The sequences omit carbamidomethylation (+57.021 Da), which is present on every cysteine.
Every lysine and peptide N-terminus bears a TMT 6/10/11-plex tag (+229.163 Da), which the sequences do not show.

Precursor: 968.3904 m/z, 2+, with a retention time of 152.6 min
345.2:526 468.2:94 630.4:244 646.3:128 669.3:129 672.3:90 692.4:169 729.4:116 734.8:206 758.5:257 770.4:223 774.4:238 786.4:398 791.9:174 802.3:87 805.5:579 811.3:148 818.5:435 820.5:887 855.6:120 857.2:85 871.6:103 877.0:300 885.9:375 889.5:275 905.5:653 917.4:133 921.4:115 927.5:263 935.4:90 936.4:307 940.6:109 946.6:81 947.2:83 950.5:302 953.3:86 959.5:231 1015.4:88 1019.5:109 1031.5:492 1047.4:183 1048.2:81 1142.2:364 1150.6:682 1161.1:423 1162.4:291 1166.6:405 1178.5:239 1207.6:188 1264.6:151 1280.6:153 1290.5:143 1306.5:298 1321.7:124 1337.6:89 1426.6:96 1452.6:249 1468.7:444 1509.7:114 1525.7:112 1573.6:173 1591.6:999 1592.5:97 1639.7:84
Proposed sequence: DPGM[+15.9949]GAMGGMGGGM[+15.9949]GGGMF
Probability correct: 70%
Other possibilities: DPGMGAM[+15.9949]GGMGGGM[+15.9949]GGGMF 25%
The doubt is over which residue is modified.
Protein match: 60 kDa heat shock protein, mitochondrial (HSPD1, P10809) | Location: 555-573 | Organism: Homo sapiens | Neutral mass: 1934.766 Da
Explained peaks, taking the likeliest candidate: 345.2 b(1), 468.2 y(5), 646.3 b(4), 672.3 y(7), 729.4 y(8), 774.4 b(6), 786.4 y(9), 905.5 b(7), 917.4 y(10), 959.5 parent-H2O++, 1019.5 b(9), 1031.5 y(12), 1150.6 b(10), 1162.4 y(13), 1207.6 b(11), 1264.6 b(12), 1290.5 y(15), 1321.7 b(13), 1468.7 b(14), 1525.7 b(15), 1573.6 y(18)-H2O, 1591.6 y(18), 1592.5 y(18) iso1, 1639.7 b(17)

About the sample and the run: The sample was taken from Homo sapiens. The sample: run type: fraction series; strain: Jurkat; material: cells; health: T-cell acute lymphoblastic leukemia cell line; time: 4 hours; tmt channels: vehicle (DMSO) x3, ALV1 1 µM, ALV2 1 µM; fraction: 22. Digestion was done with trypsin. The measurements used Orbitrap Fusion Lumos as the mass spectrometer and CID for fragmentation. MS2 resolution: low (0.5 m/z tolerance).